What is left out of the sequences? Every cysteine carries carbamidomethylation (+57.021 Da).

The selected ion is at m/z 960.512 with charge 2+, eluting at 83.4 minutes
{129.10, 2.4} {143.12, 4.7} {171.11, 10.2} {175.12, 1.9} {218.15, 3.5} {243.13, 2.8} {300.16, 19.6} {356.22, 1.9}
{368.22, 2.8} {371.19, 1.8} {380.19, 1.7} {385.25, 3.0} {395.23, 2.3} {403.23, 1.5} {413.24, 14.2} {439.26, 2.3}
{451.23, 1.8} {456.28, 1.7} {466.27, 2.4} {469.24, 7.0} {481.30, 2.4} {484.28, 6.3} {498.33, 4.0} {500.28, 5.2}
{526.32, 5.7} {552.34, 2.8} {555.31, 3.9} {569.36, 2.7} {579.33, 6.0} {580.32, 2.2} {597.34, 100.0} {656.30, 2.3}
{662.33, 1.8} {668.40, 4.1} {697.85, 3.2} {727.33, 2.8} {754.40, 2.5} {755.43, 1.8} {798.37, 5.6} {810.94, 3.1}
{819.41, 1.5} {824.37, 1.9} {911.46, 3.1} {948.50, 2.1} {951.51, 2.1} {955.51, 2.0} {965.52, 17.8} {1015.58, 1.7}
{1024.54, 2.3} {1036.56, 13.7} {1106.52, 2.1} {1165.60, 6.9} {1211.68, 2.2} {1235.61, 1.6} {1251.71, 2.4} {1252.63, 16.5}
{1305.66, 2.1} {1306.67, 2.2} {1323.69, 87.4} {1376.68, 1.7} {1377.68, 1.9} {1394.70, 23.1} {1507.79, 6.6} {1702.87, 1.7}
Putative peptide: GLELLAASEAPRDPPGQAK
ID confidence: 99%
PTMs: none
Calculated monoisotopic mass: 1919.0112 Da
Bond coverage: 13 of 18
Taxon: Homo sapiens
Precursor neutral mass: 1919.009 Da
Residues the ladder does not order: G1-L2, P11-D13, G16-Q17, A18-K19
Ion assignments: 597.34 = y6 | 1323.69 = b13 | 1394.70 = y14 | 300.16 = b3 | 965.52 = y9 | 1252.63 = y12 | 413.24 = b4 | 1036.56 = y10 | 171.11 = b2 | 1165.60 = y11 | 1507.79 = y15 | 526.32 = b5 | 500.28 = y5 | 143.12 = a2 | 668.40 = b7 | 498.33 = a5 | 218.15 = y2 | 697.85 = y14^2 | 810.94 = y16^2 | 385.25 = a4 | 243.13 = internal-LE | 754.40 = y15^2 | 129.10 = y1-18 | 395.23 = b4-18 | 1306.67 = b13-17 | 951.51 = prec-18^2 | 955.51 = b10 | 1377.68 = y14-17 | 356.22 = internal-LEL | 451.23 = internal-PPGQA | 662.33 = y13^2 | 755.43 = b8 | 1376.68 = y14-18 | 1702.87 = b17 | 380.19 = internal-PPGQ | 1235.61 = y12-17 | 403.23 = y4

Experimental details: Sample species: Homo sapiens. The sample: run type: fraction series; strain: HEK293; material: cells; dose: 250 µg peptide; fraction: 03. Cleavage enzyme: trypsin. The experiment used HCD for fragmentation.